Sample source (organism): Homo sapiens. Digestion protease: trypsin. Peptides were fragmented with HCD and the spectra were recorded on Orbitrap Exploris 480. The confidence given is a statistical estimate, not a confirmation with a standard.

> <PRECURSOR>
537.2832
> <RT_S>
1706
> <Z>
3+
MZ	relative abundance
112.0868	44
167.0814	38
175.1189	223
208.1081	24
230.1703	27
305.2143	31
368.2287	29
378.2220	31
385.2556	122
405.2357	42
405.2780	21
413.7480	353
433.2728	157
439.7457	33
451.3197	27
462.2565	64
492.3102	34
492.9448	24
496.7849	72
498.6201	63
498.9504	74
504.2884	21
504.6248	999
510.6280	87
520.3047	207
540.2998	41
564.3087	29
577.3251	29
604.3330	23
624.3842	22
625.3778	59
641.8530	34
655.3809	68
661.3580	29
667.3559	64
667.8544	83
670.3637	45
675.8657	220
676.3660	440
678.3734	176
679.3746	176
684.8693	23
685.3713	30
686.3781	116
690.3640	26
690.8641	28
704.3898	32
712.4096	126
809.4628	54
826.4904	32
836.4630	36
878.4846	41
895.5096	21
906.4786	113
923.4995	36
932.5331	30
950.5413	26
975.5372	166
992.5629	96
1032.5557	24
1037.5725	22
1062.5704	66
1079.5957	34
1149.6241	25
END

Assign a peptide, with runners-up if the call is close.
[+304.2071]-QSPS[+79.9663]PSTRPIR
Probability correct: 0.99
Competing matches: nothing close

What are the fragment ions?
175.1189 (y1) | 385.2556 (y3) | 826.4904 (y7) | 413.7480 (y7 2+) | 433.2728 (b1) | 520.3047 (b2) | 368.2287 (y3-NH3) | 625.3778 (y5-NH3) | 712.4096 (y6-NH3) | 809.4628 (y7-NH3) | 405.2357 (y7-NH3 2+) | 895.5096 (y8-H3PO4) | 992.5629 (y9-H3PO4) | 496.7849 (y9-H3PO4 2+) | 1079.5957 (y10-H3PO4) | 540.2998 (y10-H3PO4 2+) | 686.3781 (b4-H3PO4) | 564.3087 (b8-H3PO4 2+) | 405.2780 (a1) | 492.3102 (a2) | 504.6248 (precursor-H3PO4 3+) | 112.0868 (imm(R-NH3)) | 305.2143 (tag ion)

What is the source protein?
Serine/arginine repetitive matrix protein 1 (SRRM1, Q8IYB3), residues 712 to 722.

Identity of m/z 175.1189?
The peak at m/z 175.1189 comes from y1, that is, the last residue (R), charge 1+.